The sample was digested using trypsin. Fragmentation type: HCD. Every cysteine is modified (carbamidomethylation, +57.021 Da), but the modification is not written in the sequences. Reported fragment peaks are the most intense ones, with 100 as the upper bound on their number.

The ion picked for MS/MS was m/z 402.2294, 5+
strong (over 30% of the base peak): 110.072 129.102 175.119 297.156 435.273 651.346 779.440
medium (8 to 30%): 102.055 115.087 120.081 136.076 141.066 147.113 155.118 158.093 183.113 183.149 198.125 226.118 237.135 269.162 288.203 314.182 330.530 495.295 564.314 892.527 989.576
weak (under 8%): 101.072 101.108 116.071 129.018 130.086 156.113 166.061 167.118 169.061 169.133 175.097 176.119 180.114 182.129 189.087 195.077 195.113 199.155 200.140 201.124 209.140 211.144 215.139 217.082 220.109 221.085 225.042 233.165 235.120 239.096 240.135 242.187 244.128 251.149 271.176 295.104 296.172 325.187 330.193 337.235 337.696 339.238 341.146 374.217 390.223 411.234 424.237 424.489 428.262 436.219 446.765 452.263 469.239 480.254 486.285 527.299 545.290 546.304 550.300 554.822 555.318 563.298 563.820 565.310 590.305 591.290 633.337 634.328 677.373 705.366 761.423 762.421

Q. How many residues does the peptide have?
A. 17 residues.

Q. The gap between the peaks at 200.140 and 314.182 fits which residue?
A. The gap comes to 114.042. The residue that fits is asparagine (N), residue mass 114.043.

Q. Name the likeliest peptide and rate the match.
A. KANPQDKVHPIKSEFIR [0.99]

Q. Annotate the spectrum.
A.
101.072: imm Q
101.108: a1
102.055: imm E
110.072: imm H
120.081: imm F
158.093: y1-17
175.119: y1
182.129: b2-18
183.113: b2-17
183.149: internal PI-28
189.087: internal SE-28
198.125: internal PQ-28
200.140: b2
209.140: internal VH-28
211.144: internal PI
217.082: internal SE
226.118: internal PQ
235.120: internal HP
237.135: internal VH
242.187: internal IK
244.128: internal DK
271.176: y2-17
288.203: y2
296.172: b3-18
297.156: b3-17
314.182: b3
330.530: y8^3+
339.238: internal PIK
341.146: internal PQD
390.223: y6^2+
411.234: b4
435.273: y3
446.765: y7^2+
469.239: internal PQDK
480.254: internal DKVH
486.285: y8-18^2+
495.295: y8^2+
546.304: y4-18
554.822: y9-18^2+
563.820: y9^2+
564.314: y4
565.310: y14^3+
633.337: y5-18
634.328: y5-17
651.346: y5
705.366: internal PQDKVH
761.423: y6-18
762.421: y6-17
779.440: y6
892.527: y7
989.576: y8

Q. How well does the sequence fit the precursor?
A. The error is +2.2 ppm relative to the theoretical m/z of 402.2285.

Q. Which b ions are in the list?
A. b2, b3 and b4.

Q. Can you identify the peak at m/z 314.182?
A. For m/z 314.182, the assignment is b3: the first 3 residues (KAN), charge 1+.

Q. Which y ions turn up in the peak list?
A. y1, y2, y3, y4, y5, y6, y7, y8, y9 and y14.